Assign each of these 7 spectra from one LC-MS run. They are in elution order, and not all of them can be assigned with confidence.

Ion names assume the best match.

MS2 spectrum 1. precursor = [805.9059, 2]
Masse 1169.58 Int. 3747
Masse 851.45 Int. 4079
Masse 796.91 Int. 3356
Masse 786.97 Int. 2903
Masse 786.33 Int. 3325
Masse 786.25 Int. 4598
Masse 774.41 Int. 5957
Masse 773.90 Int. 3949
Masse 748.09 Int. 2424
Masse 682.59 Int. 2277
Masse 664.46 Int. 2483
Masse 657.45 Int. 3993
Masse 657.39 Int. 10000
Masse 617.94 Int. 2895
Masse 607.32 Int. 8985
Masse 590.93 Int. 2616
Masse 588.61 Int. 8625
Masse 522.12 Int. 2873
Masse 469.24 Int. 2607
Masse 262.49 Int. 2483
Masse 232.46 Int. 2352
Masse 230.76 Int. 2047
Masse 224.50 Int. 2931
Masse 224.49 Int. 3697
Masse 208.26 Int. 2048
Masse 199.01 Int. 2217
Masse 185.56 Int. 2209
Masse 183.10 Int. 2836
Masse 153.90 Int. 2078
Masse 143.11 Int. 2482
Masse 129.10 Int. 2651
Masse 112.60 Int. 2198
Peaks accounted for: y1-H2O (129.10); b4-CH4SO (469.24); precursor-CH4SO++ (773.90); precursor-CH4SO++ isotope (774.41); precursor-H2O++ (796.91); y8 (851.45)
Best match: KQEM[+15.9949]QVVSTTQSTK (confidence 60%)

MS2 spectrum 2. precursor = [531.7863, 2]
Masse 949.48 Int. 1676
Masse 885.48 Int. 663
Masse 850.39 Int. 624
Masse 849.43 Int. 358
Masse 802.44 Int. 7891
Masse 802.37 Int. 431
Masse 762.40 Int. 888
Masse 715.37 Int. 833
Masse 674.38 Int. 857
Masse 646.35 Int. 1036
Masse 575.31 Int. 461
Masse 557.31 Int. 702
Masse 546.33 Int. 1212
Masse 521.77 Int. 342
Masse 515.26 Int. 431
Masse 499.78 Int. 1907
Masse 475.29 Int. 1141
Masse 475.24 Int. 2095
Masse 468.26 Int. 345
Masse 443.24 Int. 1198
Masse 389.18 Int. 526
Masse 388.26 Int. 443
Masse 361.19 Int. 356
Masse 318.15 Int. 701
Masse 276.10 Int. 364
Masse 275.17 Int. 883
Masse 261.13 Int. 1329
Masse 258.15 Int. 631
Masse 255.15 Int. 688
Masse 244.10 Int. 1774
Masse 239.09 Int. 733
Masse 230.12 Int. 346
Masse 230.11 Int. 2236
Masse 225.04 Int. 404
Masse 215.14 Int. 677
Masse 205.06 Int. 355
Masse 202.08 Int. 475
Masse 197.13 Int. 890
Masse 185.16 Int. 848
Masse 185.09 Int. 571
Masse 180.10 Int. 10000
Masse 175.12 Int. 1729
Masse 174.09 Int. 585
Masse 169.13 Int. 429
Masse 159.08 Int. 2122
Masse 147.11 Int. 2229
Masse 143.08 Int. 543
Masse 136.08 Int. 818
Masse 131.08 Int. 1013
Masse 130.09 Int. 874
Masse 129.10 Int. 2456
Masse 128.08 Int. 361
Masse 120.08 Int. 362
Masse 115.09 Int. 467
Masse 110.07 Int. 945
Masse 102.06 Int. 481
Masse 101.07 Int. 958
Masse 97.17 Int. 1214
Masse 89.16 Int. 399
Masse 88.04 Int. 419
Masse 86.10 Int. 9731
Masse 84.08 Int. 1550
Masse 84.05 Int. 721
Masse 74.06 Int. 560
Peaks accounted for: imm. Q-NH3 (84.05); imm. K-NH3 (84.08); imm. L/I (86.10); imm. Q (101.07); y1-H2O (129.10); y1-NH3 (130.09); y1 (147.11); b2-CH4SO (197.13); y2-NH3 (258.15); b2 (261.13); y2 (275.17); int M[+15.9949]GA (276.10); b3 (318.15); a4 (361.19); y3 (388.26); b4 (389.18); y9-CH4SO++ (443.24); y9++ (475.24); y4 (475.29); precursor-CH4SO++ (499.78); y5 (546.33); y6 (674.38); y8 (802.44); y9-CH4SO (885.48); y9 (949.48)
Best match: IM[+15.9949]GAQASLQK (confidence 99%)
Formula: C44H79N13O15S
Precursor error: +3.9 ppm

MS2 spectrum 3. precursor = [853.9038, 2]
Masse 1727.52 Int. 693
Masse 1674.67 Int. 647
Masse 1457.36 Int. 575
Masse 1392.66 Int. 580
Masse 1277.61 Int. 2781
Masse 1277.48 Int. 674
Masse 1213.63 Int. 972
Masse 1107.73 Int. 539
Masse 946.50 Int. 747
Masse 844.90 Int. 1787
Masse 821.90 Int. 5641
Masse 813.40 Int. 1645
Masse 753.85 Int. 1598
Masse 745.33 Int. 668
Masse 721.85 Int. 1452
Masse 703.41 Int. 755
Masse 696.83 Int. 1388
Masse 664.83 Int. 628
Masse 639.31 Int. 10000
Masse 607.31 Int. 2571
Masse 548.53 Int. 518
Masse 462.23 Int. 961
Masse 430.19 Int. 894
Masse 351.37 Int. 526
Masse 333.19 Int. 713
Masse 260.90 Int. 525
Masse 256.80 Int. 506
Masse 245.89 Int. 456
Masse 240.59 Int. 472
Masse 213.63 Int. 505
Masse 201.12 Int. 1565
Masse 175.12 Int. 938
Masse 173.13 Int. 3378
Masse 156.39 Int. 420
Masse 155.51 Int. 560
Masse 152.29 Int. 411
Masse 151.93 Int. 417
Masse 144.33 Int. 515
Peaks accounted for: a2 (173.13); y1 (175.12); b2 (201.12); y3 (333.19); b4 (430.19); y4 (462.23); y11-CH4SO++ (607.31); y11++ (639.31); y12-CH4SO++ (664.83); y12++ (696.83); y6 (703.41); y13-CH4SO++ (721.85); y13-NH3++ (745.33); y13++ (753.85); precursor-CH4SO++ (821.90); precursor-H2O++ (844.90); y8 (946.50); y11 (1277.61)
Best match: SINDPSM[+15.9949]QDLKESAR (confidence 99%)
Formula: C68H115N21O28S
Precursor error: -0.6 ppm

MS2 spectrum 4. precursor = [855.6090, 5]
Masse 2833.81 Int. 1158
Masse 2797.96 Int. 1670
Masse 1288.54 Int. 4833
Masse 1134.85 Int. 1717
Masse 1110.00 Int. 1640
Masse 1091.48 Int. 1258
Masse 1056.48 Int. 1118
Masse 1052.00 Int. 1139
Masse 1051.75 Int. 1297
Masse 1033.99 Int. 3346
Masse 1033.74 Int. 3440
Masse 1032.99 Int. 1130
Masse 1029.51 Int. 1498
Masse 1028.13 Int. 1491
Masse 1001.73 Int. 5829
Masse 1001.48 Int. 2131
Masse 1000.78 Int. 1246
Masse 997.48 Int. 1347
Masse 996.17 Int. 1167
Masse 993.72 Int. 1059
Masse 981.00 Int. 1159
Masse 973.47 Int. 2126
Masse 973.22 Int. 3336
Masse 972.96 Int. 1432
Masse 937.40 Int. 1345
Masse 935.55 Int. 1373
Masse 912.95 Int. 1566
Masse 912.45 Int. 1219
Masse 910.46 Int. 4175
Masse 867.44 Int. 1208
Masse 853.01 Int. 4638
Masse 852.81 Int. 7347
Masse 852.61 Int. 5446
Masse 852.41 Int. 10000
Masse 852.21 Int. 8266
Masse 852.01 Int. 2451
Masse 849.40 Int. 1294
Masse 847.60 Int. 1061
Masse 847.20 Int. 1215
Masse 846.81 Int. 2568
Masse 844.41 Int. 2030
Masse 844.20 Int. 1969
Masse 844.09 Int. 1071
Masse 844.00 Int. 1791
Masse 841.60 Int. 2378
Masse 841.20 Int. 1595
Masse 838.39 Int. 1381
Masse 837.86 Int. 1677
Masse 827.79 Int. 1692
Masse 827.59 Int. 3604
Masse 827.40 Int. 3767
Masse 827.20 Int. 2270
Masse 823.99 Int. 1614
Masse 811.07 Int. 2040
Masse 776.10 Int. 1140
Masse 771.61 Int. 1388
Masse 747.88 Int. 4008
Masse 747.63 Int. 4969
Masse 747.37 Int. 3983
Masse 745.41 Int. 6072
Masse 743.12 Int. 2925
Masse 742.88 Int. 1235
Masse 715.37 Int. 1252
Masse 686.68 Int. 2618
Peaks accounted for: y19+++ (686.68); y7 (745.41); y37^5 (827.20); y37^5 isotope (827.40); y37^5 2nd isotope (827.59); y37^5 3rd isotope (827.79); b15++ (837.86); precursor-H2O^5 (852.01); precursor-NH3^5 (852.21); precursor-NH3^5 isotope (852.41); precursor-NH3^5 2nd isotope (852.61); precursor-NH3^5 3rd isotope (852.81); y24+++ (867.44); y25+++ (910.46); y18++ (981.00); y27+++ (996.17); y19++ (1029.51); b30+++ (1091.48); b12 (1288.54)
Best match: AAENNEDTRTADEKEAVEDKPNQTQDVTTAEKPTLESAK (confidence 60%)

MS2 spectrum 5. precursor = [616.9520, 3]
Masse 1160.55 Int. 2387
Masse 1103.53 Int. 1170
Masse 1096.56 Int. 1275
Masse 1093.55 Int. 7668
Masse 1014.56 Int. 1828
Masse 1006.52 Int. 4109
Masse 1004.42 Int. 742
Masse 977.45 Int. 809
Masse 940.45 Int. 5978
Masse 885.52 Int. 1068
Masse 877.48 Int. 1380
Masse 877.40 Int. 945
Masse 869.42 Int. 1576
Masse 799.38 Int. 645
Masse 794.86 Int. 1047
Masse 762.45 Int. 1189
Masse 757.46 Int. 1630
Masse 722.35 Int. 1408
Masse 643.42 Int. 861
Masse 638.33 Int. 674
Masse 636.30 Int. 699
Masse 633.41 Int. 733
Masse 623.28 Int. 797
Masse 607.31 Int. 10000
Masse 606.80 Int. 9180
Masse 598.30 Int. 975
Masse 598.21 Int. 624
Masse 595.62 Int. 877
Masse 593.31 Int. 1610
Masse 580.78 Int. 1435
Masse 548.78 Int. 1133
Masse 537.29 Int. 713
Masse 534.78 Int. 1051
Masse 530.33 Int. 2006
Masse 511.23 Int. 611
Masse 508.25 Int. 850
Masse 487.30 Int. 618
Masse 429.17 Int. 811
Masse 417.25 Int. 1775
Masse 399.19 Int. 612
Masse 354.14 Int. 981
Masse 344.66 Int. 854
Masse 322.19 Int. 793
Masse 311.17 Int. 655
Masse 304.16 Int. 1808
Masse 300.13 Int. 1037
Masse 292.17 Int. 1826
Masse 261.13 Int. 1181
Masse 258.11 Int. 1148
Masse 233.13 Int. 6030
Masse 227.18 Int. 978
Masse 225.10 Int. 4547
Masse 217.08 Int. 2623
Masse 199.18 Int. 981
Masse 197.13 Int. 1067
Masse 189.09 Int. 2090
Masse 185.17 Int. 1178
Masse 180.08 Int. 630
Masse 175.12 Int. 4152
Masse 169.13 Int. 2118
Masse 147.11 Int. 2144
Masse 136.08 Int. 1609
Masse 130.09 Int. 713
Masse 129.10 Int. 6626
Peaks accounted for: y1-H2O (129.10); y1-NH3 (130.09); imm. Y (136.08); y1 (147.11); b2-CH4SO (197.13); a2 (233.13); b2 (261.13); y2-H2O (292.17); b3-CH4SO (311.17); y9-CH4SO++ (548.78); y9++ (580.78); y4 (593.31); precursor-CH4SO+++ (595.62); y10-H2O++ (636.30); b7-CH4SO (722.35); y13++ (794.86); y6 (877.40); y9-CH4SO (1096.56); y9 (1160.55)
Best match: M[+15.9949]INGQEPSVM[+15.9949]HPWYK (confidence 90%)
Formula: C82H121N21O24S2
Precursor error: +0.4 ppm

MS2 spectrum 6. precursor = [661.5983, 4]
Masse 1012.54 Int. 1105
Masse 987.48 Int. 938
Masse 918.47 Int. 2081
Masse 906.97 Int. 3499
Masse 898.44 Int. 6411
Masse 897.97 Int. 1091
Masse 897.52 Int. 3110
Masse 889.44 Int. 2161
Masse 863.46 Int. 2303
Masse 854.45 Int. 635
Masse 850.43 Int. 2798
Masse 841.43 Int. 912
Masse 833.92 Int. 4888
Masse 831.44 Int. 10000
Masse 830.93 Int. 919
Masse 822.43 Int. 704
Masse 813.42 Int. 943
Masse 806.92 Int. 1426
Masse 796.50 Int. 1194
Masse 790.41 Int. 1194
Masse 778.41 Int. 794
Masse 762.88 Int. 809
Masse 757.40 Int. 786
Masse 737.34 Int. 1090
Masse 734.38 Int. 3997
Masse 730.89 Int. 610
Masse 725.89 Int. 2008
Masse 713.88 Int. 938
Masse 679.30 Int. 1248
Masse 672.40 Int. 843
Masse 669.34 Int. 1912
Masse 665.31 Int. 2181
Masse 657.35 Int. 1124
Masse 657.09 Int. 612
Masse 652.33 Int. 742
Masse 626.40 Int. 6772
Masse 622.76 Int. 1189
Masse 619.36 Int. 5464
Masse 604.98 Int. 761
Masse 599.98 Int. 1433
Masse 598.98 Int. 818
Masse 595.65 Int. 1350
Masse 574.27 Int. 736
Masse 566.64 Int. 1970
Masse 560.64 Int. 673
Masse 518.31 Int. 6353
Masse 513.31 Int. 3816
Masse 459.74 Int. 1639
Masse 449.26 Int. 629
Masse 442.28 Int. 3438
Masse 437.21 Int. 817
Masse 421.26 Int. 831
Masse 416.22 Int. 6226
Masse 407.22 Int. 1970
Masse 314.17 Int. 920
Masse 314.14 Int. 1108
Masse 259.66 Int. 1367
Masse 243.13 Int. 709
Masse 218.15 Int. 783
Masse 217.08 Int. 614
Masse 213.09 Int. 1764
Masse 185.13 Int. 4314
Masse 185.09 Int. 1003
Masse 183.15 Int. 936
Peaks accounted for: int SP (185.09); int PD (213.09); int DT (217.08); int IE (243.13); y4++ (259.66); int PDT (314.14); y7-H2O++ (407.22); y7++ (416.22); y3 (421.26); b4 (437.21); y8++ (459.74); y4 (518.31); b5 (574.27); b16+++ (604.98); y5 (619.36); precursor-H2O++++ (657.09); b11++ (657.35); b12++ (713.88); y6 (734.38); b6 (737.34); b13++ (778.41); b14++ (806.92); y7-H2O (813.42); a7 (822.43); y7 (831.44); b7 (850.43); b15-H2O++ (854.45); b15++ (863.46); b16-H2O++ (897.97); b16++ (906.97); y8 (918.47); b8 (987.48)
Best match: AVEHHYLHTKPIEGLSPDTPFVR (confidence 99%)
Formula: C121H183N33O34
Precursor error: +1.4 ppm
Likely also present: ALESEITSHDPQLQNVAK (3+, m/z 660.67): b2 (185.13); y2 (218.15); b3 (314.17); y6 (672.40); y8 (897.52); y9 (1012.54)

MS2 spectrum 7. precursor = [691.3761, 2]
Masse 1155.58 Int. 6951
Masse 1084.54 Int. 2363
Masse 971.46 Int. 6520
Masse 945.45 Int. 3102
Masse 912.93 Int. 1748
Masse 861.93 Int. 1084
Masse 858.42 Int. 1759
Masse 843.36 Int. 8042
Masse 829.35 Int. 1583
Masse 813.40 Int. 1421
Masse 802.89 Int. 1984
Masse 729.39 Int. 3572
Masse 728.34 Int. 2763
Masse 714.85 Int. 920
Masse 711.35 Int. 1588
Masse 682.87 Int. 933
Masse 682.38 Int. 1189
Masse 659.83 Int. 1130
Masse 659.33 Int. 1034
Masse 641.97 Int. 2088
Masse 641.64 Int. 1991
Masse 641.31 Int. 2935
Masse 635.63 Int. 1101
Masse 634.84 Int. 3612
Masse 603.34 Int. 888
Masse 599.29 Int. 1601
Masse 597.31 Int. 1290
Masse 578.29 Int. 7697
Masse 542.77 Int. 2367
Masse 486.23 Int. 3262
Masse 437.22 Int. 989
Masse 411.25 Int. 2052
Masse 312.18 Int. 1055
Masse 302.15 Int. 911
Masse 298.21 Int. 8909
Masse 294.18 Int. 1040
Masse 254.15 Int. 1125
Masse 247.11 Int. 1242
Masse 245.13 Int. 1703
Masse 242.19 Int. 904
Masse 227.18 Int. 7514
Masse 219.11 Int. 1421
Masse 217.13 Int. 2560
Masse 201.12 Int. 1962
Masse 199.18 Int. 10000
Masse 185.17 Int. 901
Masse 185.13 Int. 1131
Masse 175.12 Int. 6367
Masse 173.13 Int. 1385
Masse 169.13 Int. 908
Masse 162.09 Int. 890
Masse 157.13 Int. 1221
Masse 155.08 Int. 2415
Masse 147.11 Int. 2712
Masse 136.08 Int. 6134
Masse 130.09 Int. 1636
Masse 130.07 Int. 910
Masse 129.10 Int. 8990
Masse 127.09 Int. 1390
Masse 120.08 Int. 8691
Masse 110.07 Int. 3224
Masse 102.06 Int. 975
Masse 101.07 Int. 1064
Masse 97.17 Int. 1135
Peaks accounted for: imm. E (102.06); imm. F (120.08); imm. Y (136.08); int IA-CO (157.13); y1 (175.12); int IA (185.13); a2 (199.18); b2 (227.18); int LK (242.19); b3 (298.21); y7++ (486.23); y8++ (542.77); y9++ (578.29); y4 (599.29); y10++ (634.84); precursor-H2O++ (682.38); precursor-NH3++ (682.87); y5 (728.34); y6 (843.36); y7 (971.46); y8 (1084.54); y9 (1155.58)
Best match: IIALKDEFYNR (confidence 99%)
Formula: C64H100N16O18
Precursor error: -1.8 ppm

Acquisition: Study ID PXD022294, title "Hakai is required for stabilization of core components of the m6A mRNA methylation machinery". Species of origin: Drosophila melanogaster. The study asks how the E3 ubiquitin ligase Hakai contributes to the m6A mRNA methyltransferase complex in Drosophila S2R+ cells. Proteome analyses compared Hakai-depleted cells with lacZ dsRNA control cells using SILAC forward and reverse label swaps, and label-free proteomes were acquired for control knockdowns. Conditions of this sample: strain: S2R+; material: cells; genotype: control knockdown (lacZ dsRNA). The proteins underwent trypsin digestion. Setup: Q Exactive Plus, HCD.